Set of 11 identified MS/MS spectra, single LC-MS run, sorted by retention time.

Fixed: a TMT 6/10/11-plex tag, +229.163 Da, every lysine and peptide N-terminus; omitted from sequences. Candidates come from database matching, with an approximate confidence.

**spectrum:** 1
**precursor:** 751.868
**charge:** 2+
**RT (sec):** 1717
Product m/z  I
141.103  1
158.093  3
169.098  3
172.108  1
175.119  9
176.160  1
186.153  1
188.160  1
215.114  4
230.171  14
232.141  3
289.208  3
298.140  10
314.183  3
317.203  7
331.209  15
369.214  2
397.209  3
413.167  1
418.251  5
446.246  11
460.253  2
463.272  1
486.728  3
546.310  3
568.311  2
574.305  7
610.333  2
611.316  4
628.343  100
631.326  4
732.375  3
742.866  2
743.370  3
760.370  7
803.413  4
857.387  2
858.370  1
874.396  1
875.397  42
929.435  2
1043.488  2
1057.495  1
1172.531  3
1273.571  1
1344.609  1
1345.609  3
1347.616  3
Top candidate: SEQGEDPAEVGR
Match confidence: 99%
PTMs: only the fixed ones; Calculated mass: 1501.7212 Da
Matched peaks: 175.119 is y(1), 232.141 is y(2), 331.209 is y(3), 460.253 is y(4), 628.343 is y(6), 743.370 is y(7), 929.435 is y(9), 1057.495 is y(10), 317.203 is b(1), 446.246 is b(2), 574.305 is b(3), 631.326 is b(4), 760.370 is b(5), 875.397 is b(6), 1043.488 is b(8), 1172.531 is b(9), 158.093 is y(1)-NH3, 215.114 is y(2)-NH3, 314.183 is y(3)-NH3, 610.333 is y(6)-H2O, 611.316 is y(6)-NH3, 857.387 is b(6)-H2O, 858.370 is b(6)-NH3, 289.208 is a(1), 418.251 is a(2), 546.310 is a(3), 732.375 is a(5), 742.866 is prec-H2O++, 141.103 is internal PA-CO, 169.098 is internal PA, 298.140 is internal PAE, 397.209 is internal PAEV, 413.167 is internal EDPA, 230.171 is cleaved tag

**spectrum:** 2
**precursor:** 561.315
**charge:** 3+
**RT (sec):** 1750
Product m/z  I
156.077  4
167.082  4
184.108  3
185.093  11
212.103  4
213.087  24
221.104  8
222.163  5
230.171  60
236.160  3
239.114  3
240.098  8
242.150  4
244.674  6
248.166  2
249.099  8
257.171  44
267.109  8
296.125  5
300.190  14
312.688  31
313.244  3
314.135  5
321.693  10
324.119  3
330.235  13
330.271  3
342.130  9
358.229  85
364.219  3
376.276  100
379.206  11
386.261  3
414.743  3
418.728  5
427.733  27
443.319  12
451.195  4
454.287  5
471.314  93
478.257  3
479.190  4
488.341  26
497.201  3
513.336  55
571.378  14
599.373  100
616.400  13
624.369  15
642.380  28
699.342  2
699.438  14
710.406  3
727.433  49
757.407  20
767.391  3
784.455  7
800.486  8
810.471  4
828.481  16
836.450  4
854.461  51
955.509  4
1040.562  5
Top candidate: QLQQTPDEHK
Match confidence: 99%
PTMs: only the fixed ones; Calculated mass: 1680.9201 Da
Matched peaks: 376.276 is y(1), 513.336 is y(2), 257.171 is y(2)++, 642.380 is y(3), 321.693 is y(3)++, 757.407 is y(4), 379.206 is y(4)++, 854.461 is y(5), 427.733 is y(5)++, 955.509 is y(6), 478.257 is y(6)++, 358.229 is b(1), 471.314 is b(2), 599.373 is b(3), 727.433 is b(4), 828.481 is b(5), 1040.562 is b(7), 624.369 is y(3)-H2O, 312.688 is y(3)-H2O++, 836.450 is y(5)-H2O, 418.728 is y(5)-H2O++, 454.287 is b(2)-NH3, 710.406 is b(4)-NH3, 810.471 is b(5)-H2O, 330.235 is a(1), 443.319 is a(2), 571.378 is a(3), 699.438 is a(4), 800.486 is a(5), 185.093 is internal PD-CO, 213.087 is internal PD, 239.114 is internal EH-CO, 242.150 is internal LQ, 249.099 is internal EH-H2O, 267.109 is internal EH, 296.125 is internal TPD-H2O, 314.135 is internal TPD, 324.119 is internal PDE-H2O, 342.130 is internal PDE, 479.190 is internal PDEH, 230.171 is cleaved tag

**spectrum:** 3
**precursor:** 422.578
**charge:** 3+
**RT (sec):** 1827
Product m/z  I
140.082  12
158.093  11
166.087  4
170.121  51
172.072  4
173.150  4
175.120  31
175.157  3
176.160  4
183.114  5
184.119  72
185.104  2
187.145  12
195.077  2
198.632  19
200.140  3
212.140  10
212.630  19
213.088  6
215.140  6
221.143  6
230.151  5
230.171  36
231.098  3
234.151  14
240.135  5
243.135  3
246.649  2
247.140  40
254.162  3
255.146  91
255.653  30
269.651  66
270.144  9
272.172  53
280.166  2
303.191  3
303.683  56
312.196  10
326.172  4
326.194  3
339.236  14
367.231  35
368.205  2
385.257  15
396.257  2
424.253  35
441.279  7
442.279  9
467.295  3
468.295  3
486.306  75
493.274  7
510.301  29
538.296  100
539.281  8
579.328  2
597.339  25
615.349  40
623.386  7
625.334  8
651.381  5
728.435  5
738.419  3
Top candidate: HGNIETLPR
Match confidence: 99%
PTMs: only the fixed ones; Calculated mass: 1264.7091 Da
Matched peaks: 175.120 is y(1), 272.172 is y(2), 385.257 is y(3), 486.306 is y(4), 615.349 is y(5), 728.435 is y(6), 367.231 is b(1), 184.119 is b(1)++, 424.253 is b(2), 212.630 is b(2)++, 538.296 is b(3), 269.651 is b(3)++, 651.381 is b(4), 326.194 is b(4)++, 158.093 is y(1)-NH3, 254.162 is y(2)-H2O, 255.146 is y(2)-NH3, 468.295 is y(4)-H2O, 597.339 is y(5)-H2O, 339.236 is a(1), 396.257 is a(2), 510.301 is a(3), 623.386 is a(4), 172.072 is internal GN, 187.145 is internal TL-CO, 213.088 is internal ET-H2O, 215.140 is internal TL, 231.098 is internal ET, 243.135 is internal IE, 312.196 is internal TLP, 230.171 is cleaved tag

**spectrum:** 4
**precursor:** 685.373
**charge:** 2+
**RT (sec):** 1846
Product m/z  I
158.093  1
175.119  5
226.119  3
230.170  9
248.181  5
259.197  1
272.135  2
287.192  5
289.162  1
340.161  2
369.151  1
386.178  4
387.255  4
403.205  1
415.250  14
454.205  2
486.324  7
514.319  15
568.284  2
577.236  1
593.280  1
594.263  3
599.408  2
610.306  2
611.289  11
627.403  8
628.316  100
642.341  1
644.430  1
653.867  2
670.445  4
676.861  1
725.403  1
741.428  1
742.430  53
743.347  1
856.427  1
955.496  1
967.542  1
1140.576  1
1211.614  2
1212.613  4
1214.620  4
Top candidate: GQVIDPQNNR
Match confidence: 99%
PTMs: only the fixed ones; Calculated mass: 1368.7313 Da
Matched peaks: 175.119 is y(1), 289.162 is y(2), 403.205 is y(3), 628.316 is y(5), 743.347 is y(6), 856.427 is y(7), 955.496 is y(8), 287.192 is b(1), 415.250 is b(2), 514.319 is b(3), 627.403 is b(4), 742.430 is b(5), 967.542 is b(7), 158.093 is y(1)-NH3, 272.135 is y(2)-NH3, 386.178 is y(3)-NH3, 611.289 is y(5)-NH3, 725.403 is b(5)-NH3, 259.197 is a(1), 387.255 is a(2), 486.324 is a(3), 599.408 is a(4), 676.861 is prec-NH3++, 226.119 is internal PQ, 340.161 is internal PQN, 454.205 is internal PQNN, 230.170 is cleaved tag

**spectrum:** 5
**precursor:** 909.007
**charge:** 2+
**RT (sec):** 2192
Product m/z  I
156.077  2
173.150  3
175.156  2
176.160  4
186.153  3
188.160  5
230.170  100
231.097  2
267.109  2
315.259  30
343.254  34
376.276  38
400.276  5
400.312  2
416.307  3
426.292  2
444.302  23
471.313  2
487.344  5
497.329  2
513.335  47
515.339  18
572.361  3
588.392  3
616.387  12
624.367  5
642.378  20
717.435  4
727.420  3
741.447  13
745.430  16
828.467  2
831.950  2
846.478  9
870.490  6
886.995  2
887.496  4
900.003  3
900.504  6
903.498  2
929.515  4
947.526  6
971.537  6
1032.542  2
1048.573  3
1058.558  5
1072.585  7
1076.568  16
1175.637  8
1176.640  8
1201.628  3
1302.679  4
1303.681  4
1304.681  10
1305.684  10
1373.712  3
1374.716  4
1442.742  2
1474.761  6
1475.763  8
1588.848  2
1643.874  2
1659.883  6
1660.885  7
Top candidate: ITATETTEVEHK
Match confidence: 99%
PTMs: only the fixed ones; Calculated mass: 1815.9984 Da
Matched peaks: 376.276 is y(1), 513.335 is y(2), 642.378 is y(3), 741.447 is y(4), 870.490 is y(5), 971.537 is y(6), 1072.585 is y(7), 1201.628 is y(8), 1302.679 is y(9), 1373.712 is y(10), 1474.761 is y(11), 343.254 is b(1), 444.302 is b(2), 515.339 is b(3), 616.387 is b(4), 745.430 is b(5), 846.478 is b(6), 947.526 is b(7), 1076.568 is b(8), 1175.637 is b(9), 1304.681 is b(10), 624.367 is y(3)-H2O, 426.292 is b(2)-H2O, 497.329 is b(3)-H2O, 727.420 is b(5)-H2O, 828.467 is b(6)-H2O, 929.515 is b(7)-H2O, 1058.558 is b(8)-H2O, 315.259 is a(1), 416.307 is a(2), 487.344 is a(3), 588.392 is a(4), 717.435 is a(5), 1048.573 is a(8), 900.003 is prec-H2O++, 231.097 is internal TE, 267.109 is internal EH, 230.170 is cleaved tag, 900.504 is prec-H2O++ M+1, 1176.640 is b(9) M+1, 1303.681 is y(9) M+1, 1305.684 is b(10) M+1, 1374.716 is y(10) M+1, 1475.763 is y(11) M+1

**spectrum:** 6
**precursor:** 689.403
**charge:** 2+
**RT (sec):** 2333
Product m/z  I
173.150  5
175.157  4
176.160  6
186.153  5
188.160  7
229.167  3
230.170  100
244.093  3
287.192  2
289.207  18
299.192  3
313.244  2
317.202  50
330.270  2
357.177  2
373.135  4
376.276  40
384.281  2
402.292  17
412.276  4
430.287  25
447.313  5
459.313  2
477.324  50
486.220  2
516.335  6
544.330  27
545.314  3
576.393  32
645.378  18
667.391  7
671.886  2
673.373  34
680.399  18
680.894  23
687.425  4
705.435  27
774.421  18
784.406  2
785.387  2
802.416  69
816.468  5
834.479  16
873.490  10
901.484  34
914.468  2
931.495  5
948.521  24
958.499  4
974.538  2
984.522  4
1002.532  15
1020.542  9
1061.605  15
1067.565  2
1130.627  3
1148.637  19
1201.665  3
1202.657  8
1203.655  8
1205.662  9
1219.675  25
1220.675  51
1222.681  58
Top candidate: SLNEEVTK
Match confidence: 99%
PTMs: only the fixed ones; Calculated mass: 1376.7917 Da
Matched peaks: 376.276 is y(1), 477.324 is y(2), 576.393 is y(3), 705.435 is y(4), 834.479 is y(5), 948.521 is y(6), 1061.605 is y(7), 317.202 is b(1), 430.287 is b(2), 544.330 is b(3), 673.373 is b(4), 802.416 is b(5), 901.484 is b(6), 1002.532 is b(7), 459.313 is y(2)-H2O, 687.425 is y(4)-H2O, 816.468 is y(5)-H2O, 931.495 is y(6)-NH3, 412.276 is b(2)-H2O, 784.406 is b(5)-H2O, 785.387 is b(5)-NH3, 984.522 is b(7)-H2O, 289.207 is a(1), 402.292 is a(2), 516.335 is a(3), 645.378 is a(4), 774.421 is a(5), 873.490 is a(6), 974.538 is a(7), 680.399 is prec-H2O++, 680.894 is prec-NH3++, 244.093 is internal NE, 357.177 is internal LNE, 373.135 is internal NEE, 486.220 is internal LNEE, 230.170 is cleaved tag

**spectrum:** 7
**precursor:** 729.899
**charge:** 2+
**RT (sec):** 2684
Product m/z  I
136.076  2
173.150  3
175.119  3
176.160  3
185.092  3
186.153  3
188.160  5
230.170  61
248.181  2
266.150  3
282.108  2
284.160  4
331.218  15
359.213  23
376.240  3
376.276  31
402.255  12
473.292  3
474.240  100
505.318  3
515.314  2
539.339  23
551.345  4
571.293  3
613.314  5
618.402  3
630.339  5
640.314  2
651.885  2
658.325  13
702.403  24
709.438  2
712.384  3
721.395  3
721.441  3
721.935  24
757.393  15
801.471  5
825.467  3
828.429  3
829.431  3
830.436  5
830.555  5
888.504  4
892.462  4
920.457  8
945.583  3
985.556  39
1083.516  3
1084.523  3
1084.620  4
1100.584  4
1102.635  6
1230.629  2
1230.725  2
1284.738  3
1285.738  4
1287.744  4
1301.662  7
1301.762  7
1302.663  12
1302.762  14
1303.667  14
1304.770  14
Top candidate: EDPSVYYK
Match confidence: 99%
PTMs: only the fixed ones; Calculated mass: 1457.7808 Da
Matched peaks: 376.276 is y(1), 539.339 is y(2), 702.403 is y(3), 801.471 is y(4), 888.504 is y(5), 985.556 is y(6), 1100.584 is y(7), 359.213 is b(1), 474.240 is b(2), 571.293 is b(3), 658.325 is b(4), 757.393 is b(5), 920.457 is b(6), 1083.516 is b(7), 640.314 is b(4)-H2O, 331.218 is a(1), 892.462 is a(6), 185.092 is internal PS, 266.150 is internal PSV-H2O, 284.160 is internal PSV, 136.076 is Y immonium, 230.170 is cleaved tag, 1084.523 is b(7) M+1

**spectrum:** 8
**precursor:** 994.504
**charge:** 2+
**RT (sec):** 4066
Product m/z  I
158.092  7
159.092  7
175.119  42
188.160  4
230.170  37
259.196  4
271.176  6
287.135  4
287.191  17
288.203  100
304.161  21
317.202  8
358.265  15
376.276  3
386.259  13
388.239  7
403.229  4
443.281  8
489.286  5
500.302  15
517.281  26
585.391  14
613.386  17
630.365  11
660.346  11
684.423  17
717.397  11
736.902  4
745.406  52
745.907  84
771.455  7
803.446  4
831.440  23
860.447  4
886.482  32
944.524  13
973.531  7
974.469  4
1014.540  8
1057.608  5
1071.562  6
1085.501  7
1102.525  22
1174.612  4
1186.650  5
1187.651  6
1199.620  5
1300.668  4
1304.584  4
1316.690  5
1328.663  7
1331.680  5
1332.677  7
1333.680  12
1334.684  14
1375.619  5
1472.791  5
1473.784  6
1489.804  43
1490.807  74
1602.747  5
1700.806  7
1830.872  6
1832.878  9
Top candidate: GVGGLASDQGQEWADIR
Match confidence: 99%
PTMs: only the fixed ones; Calculated mass: 1986.9962 Da
Matched peaks: 175.119 is y(1), 288.203 is y(2), 403.229 is y(3), 660.346 is y(5), 974.469 is y(8), 1102.525 is y(9), 1304.584 is y(11), 1375.619 is y(12), 1602.747 is y(15), 287.191 is b(1), 386.259 is b(2), 443.281 is b(3), 500.302 is b(4), 613.386 is b(5), 684.423 is b(6), 771.455 is b(7), 886.482 is b(8), 1014.540 is b(9), 1071.562 is b(10), 1199.620 is b(11), 1328.663 is b(12), 1700.806 is b(15), 158.092 is y(1)-NH3, 271.176 is y(2)-NH3, 1085.501 is y(9)-NH3, 259.196 is a(1), 358.265 is a(2), 585.391 is a(5), 1300.668 is a(12), 159.092 is W immonium, 230.170 is cleaved tag

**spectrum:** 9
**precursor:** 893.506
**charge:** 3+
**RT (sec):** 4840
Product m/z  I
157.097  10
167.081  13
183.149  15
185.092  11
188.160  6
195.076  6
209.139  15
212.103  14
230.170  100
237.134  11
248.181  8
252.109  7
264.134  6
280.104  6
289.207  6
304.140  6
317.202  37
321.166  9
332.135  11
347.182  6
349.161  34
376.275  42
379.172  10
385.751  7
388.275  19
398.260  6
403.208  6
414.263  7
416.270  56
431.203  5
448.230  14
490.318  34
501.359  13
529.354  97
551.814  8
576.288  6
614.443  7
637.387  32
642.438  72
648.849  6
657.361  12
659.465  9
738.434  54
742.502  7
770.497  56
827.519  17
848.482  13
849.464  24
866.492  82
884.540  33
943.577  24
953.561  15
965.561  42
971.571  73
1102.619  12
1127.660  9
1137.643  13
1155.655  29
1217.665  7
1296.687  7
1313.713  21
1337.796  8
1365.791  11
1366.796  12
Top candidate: SVLLQGGSPSPLPNHVQTFNK
Match confidence: 99%
PTMs: only the fixed ones; Calculated mass: 2677.4957 Da
Matched peaks: 376.275 is y(1), 490.318 is y(2), 637.387 is y(3), 738.434 is y(4), 866.492 is y(5), 965.561 is y(6), 1102.619 is y(7), 551.814 is y(7)++, 1313.713 is y(9), 657.361 is y(9)++, 317.202 is b(1), 416.270 is b(2), 529.354 is b(3), 642.438 is b(4), 770.497 is b(5), 827.519 is b(6), 884.540 is b(7), 971.571 is b(8), 1155.655 is b(10), 1365.791 is b(12), 848.482 is y(5)-H2O, 849.464 is y(5)-NH3, 1296.687 is y(9)-NH3, 648.849 is y(9)-NH3++, 398.260 is b(2)-H2O, 953.561 is b(8)-H2O, 1137.643 is b(10)-H2O, 289.207 is a(1), 388.275 is a(2), 501.359 is a(3), 614.443 is a(4), 742.502 is a(5), 943.577 is a(8), 1127.660 is a(10), 1337.796 is a(12), 157.097 is internal SP-CO, 167.081 is internal SP-H2O, 185.092 is internal SP, 209.139 is internal HV-CO, 212.103 is internal PN, 237.134 is internal HV, 252.109 is internal NH, 349.161 is internal PNH, 448.230 is internal PNHV, 576.288 is internal PNHVQ, 230.170 is cleaved tag, 1366.796 is b(12) M+1

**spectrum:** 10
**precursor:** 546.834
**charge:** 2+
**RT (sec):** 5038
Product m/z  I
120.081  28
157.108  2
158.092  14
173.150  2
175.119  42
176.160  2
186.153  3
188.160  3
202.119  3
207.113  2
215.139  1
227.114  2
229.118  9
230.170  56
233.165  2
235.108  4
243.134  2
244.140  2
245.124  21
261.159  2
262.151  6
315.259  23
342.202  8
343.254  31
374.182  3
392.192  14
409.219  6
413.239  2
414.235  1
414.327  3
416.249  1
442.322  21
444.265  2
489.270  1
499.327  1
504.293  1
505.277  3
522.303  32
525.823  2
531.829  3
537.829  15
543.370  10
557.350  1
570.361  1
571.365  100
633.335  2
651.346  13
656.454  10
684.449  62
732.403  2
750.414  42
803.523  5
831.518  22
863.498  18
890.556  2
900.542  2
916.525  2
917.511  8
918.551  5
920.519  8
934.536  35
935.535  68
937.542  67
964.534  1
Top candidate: IVEIFSR
Match confidence: 99%
PTMs: only the fixed ones; Calculated mass: 1091.6542 Da
Matched peaks: 175.119 is y(1), 262.151 is y(2), 409.219 is y(3), 522.303 is y(4), 651.346 is y(5), 750.414 is y(6), 343.254 is b(1), 442.322 is b(2), 571.365 is b(3), 684.449 is b(4), 831.518 is b(5), 918.551 is b(6), 157.108 is y(1)-H2O, 158.092 is y(1)-NH3, 244.140 is y(2)-H2O, 245.124 is y(2)-NH3, 392.192 is y(3)-NH3, 504.293 is y(4)-H2O, 505.277 is y(4)-NH3, 633.335 is y(5)-H2O, 732.403 is y(6)-H2O, 900.542 is b(6)-H2O, 315.259 is a(1), 414.327 is a(2), 543.370 is a(3), 656.454 is a(4), 803.523 is a(5), 890.556 is a(6), 537.829 is prec-H2O++, 207.113 is internal FS-CO, 215.139 is internal EI-CO, 229.118 is internal VE, 233.165 is internal IF-CO, 235.108 is internal FS, 243.134 is internal EI, 261.159 is internal IF, 342.202 is internal VEI, 489.270 is internal VEIF, 120.081 is F immonium, 230.170 is cleaved tag

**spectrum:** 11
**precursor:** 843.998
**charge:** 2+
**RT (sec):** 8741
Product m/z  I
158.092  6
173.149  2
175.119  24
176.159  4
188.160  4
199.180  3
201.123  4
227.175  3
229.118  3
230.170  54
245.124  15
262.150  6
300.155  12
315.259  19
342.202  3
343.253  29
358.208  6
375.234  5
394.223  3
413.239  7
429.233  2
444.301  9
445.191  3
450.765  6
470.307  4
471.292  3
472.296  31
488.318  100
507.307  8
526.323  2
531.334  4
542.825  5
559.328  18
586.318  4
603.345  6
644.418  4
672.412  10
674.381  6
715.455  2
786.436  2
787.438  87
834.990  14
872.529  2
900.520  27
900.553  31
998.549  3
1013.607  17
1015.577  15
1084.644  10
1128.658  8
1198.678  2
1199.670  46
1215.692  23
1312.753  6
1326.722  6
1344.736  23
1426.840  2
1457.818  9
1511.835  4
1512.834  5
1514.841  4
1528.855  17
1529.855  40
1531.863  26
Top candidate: LESLDILADLLSR
Match confidence: 99%
PTMs: only the fixed ones; Calculated mass: 1685.9766 Da
Matched peaks: 175.119 is y(1), 262.150 is y(2), 375.234 is y(3), 488.318 is y(4), 603.345 is y(5), 674.381 is y(6), 900.553 is y(8), 1015.577 is y(9), 1128.658 is y(10), 1215.692 is y(11), 1344.736 is y(12), 343.253 is b(1), 472.296 is b(2), 559.328 is b(3), 672.412 is b(4), 787.438 is b(5), 900.520 is b(6), 1013.607 is b(7), 1084.644 is b(8), 1199.670 is b(9), 1312.753 is b(10), 158.092 is y(1)-NH3, 245.124 is y(2)-NH3, 358.208 is y(3)-NH3, 470.307 is y(4)-H2O, 471.292 is y(4)-NH3, 586.318 is y(5)-NH3, 998.549 is y(9)-NH3, 1326.722 is y(12)-H2O, 315.259 is a(1), 444.301 is a(2), 531.334 is a(3), 644.418 is a(4), 872.529 is a(6), 834.990 is prec-H2O++, 199.180 is internal IL-CO, 201.123 is internal SL, 227.175 is internal IL, 229.118 is internal LD, 300.155 is internal LAD, 342.202 is internal LDI, 413.239 is internal DILA, 429.233 is internal SLDI, 445.191 is internal ESLD, 230.170 is cleaved tag

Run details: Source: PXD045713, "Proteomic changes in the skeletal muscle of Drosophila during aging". Sample: Drosophila melanogaster. Experimental condition: run type: fraction series; strain: w1118; material: thorax (skeletal muscle), male; mixed conditions: age 1 week and 8 weeks; fraction: 9. Enzyme: trypsin. How were the spectra acquired? On Orbitrap Fusion, using HCD.